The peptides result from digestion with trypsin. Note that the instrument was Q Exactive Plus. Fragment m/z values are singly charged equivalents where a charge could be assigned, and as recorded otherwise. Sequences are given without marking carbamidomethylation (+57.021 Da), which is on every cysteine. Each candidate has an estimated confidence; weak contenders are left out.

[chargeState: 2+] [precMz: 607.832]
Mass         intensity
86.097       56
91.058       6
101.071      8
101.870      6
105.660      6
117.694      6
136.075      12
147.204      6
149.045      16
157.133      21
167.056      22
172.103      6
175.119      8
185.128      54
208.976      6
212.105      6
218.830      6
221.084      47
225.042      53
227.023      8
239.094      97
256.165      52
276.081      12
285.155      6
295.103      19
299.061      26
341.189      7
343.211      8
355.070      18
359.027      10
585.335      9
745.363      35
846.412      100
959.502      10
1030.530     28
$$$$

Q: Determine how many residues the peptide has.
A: It contains 11 residues.

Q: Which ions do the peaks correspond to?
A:
| m/z | ion |
|---|---|
| 175.119 | y1 +R |
| 343.211 | y3 +PA |
| 585.335 | y5 +EL |
| 745.363 | y6 +C |
| 846.412 | y7 +T |
| 959.502 | y8 +I |
| 1030.530 | y9 +A |
| 185.128 | b2 +LA |
| 256.165 | b3 +A |
| 157.133 | a2 |
| 86.097 | L/I immonium |

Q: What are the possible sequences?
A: LAAITCELPAR (confidence 99%)

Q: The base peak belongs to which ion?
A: The peak at m/z 846.412 comes from y7, that is, the last 7 residues (TCELPAR), charge 1+.

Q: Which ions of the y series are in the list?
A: y1, y3, y5, y6, y7, y8 and y9.